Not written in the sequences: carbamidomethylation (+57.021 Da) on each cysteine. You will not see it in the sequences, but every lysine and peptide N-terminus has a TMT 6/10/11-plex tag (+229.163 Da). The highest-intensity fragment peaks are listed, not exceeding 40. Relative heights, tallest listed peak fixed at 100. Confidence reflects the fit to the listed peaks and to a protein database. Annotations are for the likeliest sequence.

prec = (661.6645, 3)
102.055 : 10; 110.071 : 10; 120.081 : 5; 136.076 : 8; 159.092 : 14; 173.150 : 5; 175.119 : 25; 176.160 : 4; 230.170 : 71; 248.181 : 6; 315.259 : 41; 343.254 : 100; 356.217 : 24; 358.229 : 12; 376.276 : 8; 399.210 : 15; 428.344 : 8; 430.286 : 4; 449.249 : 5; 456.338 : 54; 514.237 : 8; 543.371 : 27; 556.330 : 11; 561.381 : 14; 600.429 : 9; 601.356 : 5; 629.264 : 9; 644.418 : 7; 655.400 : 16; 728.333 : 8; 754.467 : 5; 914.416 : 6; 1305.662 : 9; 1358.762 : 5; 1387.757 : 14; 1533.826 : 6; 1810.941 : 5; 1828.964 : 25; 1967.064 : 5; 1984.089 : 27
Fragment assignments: y1 +R 175.119 | y3 +HS 399.210 | y4 +D 514.237 | y5 +D 629.264 | y6 +V 728.333 | y7 +W 914.416 | b1 +Q 358.229 | b3 +PT 556.330 | b4 +V 655.400 | b5 +V 754.467 | immonium E 102.055 | immonium H 110.071 | immonium W 159.092 | cleaved tag 230.170
Best candidate: QPTVVGEEWVDDHSR
Conf.: near certain, 99%
Other candidates: none found
PTMs: only the fixed ones
Calculated monoisotopic mass: 1981.9697 Da
Bond coverage: 10 of 14
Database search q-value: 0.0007
Protein match: Cornulin (CRNN, Q9UBG3)
Protein positions: 434-448
Species: Homo sapiens
Order taken from the database: P2-T3, G6-E8, H13-S14

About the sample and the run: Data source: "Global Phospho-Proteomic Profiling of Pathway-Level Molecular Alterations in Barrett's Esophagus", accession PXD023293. Source species: Homo sapiens. Experimental condition: material: esophageal biopsy; multiplexed: Barrett's esophagus, paired adjacent normal and non-Barrett's control biopsies. Proteins were proteolysed with trypsin. The mass spectrometer used for acquisition was Q Exactive HF-X. Note that fragments of known charge are reported as if singly charged.